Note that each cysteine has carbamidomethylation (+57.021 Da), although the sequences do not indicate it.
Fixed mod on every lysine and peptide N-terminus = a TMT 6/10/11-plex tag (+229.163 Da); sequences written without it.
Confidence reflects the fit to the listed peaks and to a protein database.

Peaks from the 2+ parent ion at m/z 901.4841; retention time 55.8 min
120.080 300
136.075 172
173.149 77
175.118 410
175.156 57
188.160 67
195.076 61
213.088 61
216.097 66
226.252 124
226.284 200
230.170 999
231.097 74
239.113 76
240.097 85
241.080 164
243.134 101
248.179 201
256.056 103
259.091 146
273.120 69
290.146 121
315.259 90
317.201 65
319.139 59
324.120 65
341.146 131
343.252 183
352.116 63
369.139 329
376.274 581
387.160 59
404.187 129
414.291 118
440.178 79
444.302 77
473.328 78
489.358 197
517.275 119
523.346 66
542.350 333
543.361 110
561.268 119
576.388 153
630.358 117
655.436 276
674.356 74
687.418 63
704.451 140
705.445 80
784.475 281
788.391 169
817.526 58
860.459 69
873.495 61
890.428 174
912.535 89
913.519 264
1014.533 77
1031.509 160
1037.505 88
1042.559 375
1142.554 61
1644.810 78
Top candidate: SEDTIDFLEFK (0.99)
Formula: C77[13C]8H130N14[15N]2O26
Share of listed intensity explained: 26%
Bond coverage: 6 of 10
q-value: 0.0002
Protein match: HEAT repeat-containing protein 6 (HEATR6, Q6AI08)
Location: 1053-1063
Species: Homo sapiens
Peak annotations: 376.274 [y1+]; 523.346 [y2+]; 912.535 [y5+]; 317.201 [b1+]; 561.268 [b3+]; 890.428 [b6+]; 1037.505 [b7+]; 120.080 [imm. F]; 230.170 [intact tag]

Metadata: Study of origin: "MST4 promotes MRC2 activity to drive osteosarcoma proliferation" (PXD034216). Species: Homo sapiens. Conditions of this sample: strain: SaOS-2; material: osteosarcoma cells; tmt mix: MST4 overexpression and empty vector control, three replicates each. Proteins were digested with trypsin. Mass spectrometer Orbitrap Fusion, fragmentation HCD.